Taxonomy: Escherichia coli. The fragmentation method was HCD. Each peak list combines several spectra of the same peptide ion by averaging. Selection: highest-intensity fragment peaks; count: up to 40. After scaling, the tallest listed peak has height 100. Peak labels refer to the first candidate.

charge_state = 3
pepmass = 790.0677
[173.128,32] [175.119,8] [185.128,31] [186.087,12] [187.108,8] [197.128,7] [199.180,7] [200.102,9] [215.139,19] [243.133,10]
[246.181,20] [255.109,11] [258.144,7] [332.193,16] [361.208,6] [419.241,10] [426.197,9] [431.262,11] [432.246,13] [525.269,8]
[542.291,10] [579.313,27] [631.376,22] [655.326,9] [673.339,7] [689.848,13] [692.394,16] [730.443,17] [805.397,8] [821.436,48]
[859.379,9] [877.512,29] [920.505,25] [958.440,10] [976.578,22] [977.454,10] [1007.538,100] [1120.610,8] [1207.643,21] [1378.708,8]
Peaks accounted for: 877.51 y8, 976.58 y9, 631.38 y6, 730.44 y7, 332.19 y3, 431.26 y4, 542.29 b6, 200.10 b2, 426.20 b5-NH3, 655.33 b7-H2O, 525.27 b6-NH3, 1378.71 y13, 673.34 b7, 258.14 y2-NH3
Sequence: QATAAVMVSMDDTAVFVTVVGQK, probability 0.99
Modifications: none
Chemical formula: C102H170N26O34S2
Calculated monoisotopic mass: 2367.1814 Da
Bonds covered: 10 of 22
Apparently also in the isolation window: LAEGEEFTVGQSISVELFADVK (3+, m/z 790.07): 185.13 b2, 246.18 y2, 361.21 y3, 432.25 y4, 579.31 y5, 692.39 y6, 821.44 y7, 920.51 y8, 1007.54 y9, 1120.61 y10, 1207.64 y11